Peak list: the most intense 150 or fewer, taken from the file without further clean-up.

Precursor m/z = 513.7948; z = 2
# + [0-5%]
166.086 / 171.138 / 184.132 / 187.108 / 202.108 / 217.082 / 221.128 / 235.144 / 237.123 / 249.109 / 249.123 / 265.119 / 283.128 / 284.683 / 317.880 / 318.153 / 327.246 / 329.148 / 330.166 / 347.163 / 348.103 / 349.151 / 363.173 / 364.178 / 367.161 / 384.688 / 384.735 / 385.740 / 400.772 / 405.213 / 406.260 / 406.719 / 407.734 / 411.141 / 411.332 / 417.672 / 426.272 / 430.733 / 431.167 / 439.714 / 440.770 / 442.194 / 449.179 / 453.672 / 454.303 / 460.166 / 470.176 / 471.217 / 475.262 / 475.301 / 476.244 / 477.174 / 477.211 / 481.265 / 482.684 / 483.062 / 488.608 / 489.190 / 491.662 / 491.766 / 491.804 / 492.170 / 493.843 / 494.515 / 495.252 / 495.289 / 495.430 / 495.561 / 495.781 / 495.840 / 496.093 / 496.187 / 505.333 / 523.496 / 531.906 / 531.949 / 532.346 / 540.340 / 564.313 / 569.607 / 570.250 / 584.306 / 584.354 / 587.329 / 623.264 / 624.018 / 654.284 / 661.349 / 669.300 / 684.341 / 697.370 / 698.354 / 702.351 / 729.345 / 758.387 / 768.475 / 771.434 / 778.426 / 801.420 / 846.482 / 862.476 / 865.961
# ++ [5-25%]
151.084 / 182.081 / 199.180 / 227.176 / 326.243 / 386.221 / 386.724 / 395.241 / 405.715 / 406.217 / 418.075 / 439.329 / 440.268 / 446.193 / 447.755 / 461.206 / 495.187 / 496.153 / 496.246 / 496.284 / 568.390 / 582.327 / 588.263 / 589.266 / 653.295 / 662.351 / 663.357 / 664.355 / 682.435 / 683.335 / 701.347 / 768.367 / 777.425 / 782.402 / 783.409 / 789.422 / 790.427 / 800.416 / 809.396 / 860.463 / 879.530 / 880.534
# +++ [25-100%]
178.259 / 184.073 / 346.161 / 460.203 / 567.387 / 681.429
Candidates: {"LIVIQNPTE": "near certain"}
PTMs: none
Chemical formula: C46H79N11O15
Calculated mass: 1025.5757 Da
Precursor error: -0.6 ppm
Intensity explained: 48%
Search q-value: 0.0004
Source protein: Dynein light chain roadblock-type 1 (DYNLRB1, Q9NP97)
Location: 88-96
Measured neutral mass: 1025.575 Da
Assigned peaks: 199.180 is a_2, 227.176 is b_2, 249.109 is y_2, 326.243 is b_3, 327.246 is b_3 isotope, 346.161 is y_3, 347.163 is y_3 isotope, 411.332 is a_4, 439.329 is b_4, 442.194 is y_4-H2O, 454.303 is int. IVIQ, 460.203 is y_4, 461.206 is y_4 isotope, 567.387 is b_5, 568.390 is b_5 isotope, 570.250 is y_5-H2O, 588.263 is y_5, 589.266 is y_5 isotope, 681.429 is b_6, 682.435 is b_6 isotope, 683.335 is y_6-H2O, 684.341 is y_6-H2O isotope, 701.347 is y_6, 702.351 is y_6 isotope, 782.402 is y_7-H2O, 783.409 is y_7-H2O isotope, 800.416 is y_7, 801.420 is y_7 isotope, 879.530 is b_8, 880.534 is b_8 isotope

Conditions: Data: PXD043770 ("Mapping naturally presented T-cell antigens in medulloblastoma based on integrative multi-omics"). Sampled organism(s): Homo sapiens. Recorded for this sample: material: brain tumor tissue; clinical group: medulloblastoma; extract: HLA class I immunoprecipitation (W6/32). The analysis was done without digesting the sample with a protease. The spectra come from Orbitrap Fusion Lumos, and fragmentation was by CID.